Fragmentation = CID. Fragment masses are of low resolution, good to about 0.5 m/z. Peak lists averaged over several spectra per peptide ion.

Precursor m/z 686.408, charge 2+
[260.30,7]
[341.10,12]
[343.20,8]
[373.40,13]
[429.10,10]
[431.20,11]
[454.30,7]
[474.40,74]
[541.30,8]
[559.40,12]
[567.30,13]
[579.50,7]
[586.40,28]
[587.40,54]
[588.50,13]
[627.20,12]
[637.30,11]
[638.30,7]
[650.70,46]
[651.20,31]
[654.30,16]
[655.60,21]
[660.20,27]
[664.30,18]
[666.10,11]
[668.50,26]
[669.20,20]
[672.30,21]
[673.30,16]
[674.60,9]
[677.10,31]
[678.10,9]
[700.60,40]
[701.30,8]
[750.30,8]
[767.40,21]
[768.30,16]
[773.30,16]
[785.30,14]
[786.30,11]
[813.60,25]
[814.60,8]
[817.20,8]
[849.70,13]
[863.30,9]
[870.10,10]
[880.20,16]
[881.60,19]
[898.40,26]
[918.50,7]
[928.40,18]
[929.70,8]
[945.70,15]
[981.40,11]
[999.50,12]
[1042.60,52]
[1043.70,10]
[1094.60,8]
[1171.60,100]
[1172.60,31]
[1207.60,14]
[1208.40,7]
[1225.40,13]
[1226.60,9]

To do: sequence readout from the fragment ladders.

Precursor record: m/z 686.408 | charge 2+ | neutral mass 1370.801 Da.

The y ions, taken from the C-terminus, build up from water plus a proton (19.018):
y2 260.30: +241.28 = a mass that would fit K/Q + L/I
y3 373.40: +113.10 = L/I
y4 474.40: +101.00 = T
y5 587.40: +113.00 = L/I
y6 700.60: +113.20 = L/I
y7 813.60: +113.00 = L/I
y8 928.40: +114.80 = D
y9 1042.60: +114.20 = N
y10 1171.60: +129.00 = E
Last y ion to MH+: 200.21 = a mass that would fit A + E, or C + P, or L/I + S, or T + V

Series: b; read from: N-terminus; start: a proton (1.007):
b? 559.40: +558.39 = an unread stretch
b? 672.30: +112.90 = L/I
b? 785.30: +113.00 = L/I
b? 898.40: +113.10 = L/I
b? 999.50: +101.10 = T
Subtracting water and the last b ion from MH+: 354.30 = an unread stretch

Putting the steps together: (200.21 Da)ENDLLLTL(241.28 Da). This is not a full sequence. L stands for leucine or isoleucine, which have the same mass.

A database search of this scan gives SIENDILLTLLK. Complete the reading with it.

SI weighs 200.116, for the gap of 200.21.
LK weighs 241.179, for the gap of 241.28.
Calculated mass 1370.802 Da; observed 1370.801 Da.

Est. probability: 99%
Matched peaks: 260.30 y2 | 373.40 y3 | 474.40 y4 | 541.30 b5-18 | 559.40 b5 | 586.40 y10^2 | 587.40 y5 | 588.50 y5 isotope | 654.30 b6-18 | 672.30 b6 | 677.10 p-18^2 | 700.60 y6 | 767.40 b7-18 | 785.30 b7 | 813.60 y7 | 814.60 y7 isotope | 898.40 b8 | 928.40 y8 | 981.40 b9-18 | 999.50 b9 | 1042.60 y9 | 1043.70 y9 isotope | 1094.60 b10-18 | 1171.60 y10 | 1172.60 y10 isotope | 1207.60 b11-18 | 1208.40 b11-18 isotope